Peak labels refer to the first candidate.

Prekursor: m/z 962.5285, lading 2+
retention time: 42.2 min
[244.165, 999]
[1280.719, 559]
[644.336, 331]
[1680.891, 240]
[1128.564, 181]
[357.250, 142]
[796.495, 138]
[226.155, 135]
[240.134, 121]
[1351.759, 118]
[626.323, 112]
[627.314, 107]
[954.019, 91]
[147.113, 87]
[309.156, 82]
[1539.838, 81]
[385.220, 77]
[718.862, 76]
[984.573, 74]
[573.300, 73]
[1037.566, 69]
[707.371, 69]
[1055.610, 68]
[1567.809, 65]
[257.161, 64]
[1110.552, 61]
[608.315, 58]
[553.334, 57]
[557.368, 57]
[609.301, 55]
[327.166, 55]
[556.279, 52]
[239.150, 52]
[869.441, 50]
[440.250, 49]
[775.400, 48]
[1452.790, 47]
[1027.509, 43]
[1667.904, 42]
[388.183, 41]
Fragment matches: 147.113 y1 +K, 244.165 y2 +P, 357.250 y3 +L, 557.368 y5 +SL, 796.495 y8 +PAA, 984.573 y10 +ST, 1055.610 y11 +A, 1280.719 y13 +PQ, 1351.759 y14 +A, 1539.838 y16 +ST, 1667.904 y17 +Q, 257.161 b2 +KQ, 385.220 b3 +Q, 573.300 b5 +ST, 644.336 b6 +A, 869.441 b8 +PQ, 1027.509 b10 +AS, 1128.564 b11 +T, 1567.809 b16, 1680.891 b17 +L, 226.155 y2-H2O, 239.150 b2-H2O, 240.134 b2-NH3, 626.323 b6-H2O, 627.314 b6-NH3, 1110.552 b11-H2O, 718.862 b15-H2O++, 775.400 b16-H2O++, 954.019 prec-NH3++, 327.166 int. PAAS, 388.183 int. QSTA, 440.250 int. PAASL, 553.334 int. PAASLL
Possible peptides:
1) KQQSTAPQASTPAASLLPK (confidence 99%)
Modifications: none; Molecular formula: C83H142N24O28; Theoretical neutral mass: 1923.0425 Da; Intensity explained: 91%; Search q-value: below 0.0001; Measured neutral mass: 1923.042 Da

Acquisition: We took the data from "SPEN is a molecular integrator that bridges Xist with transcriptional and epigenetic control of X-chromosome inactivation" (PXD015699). The sample material stems from Mus musculus. Enzymatic digestion was performed using trypsin. Fragmentation was carried out by HCD, with Q Exactive HF-X as the instrument.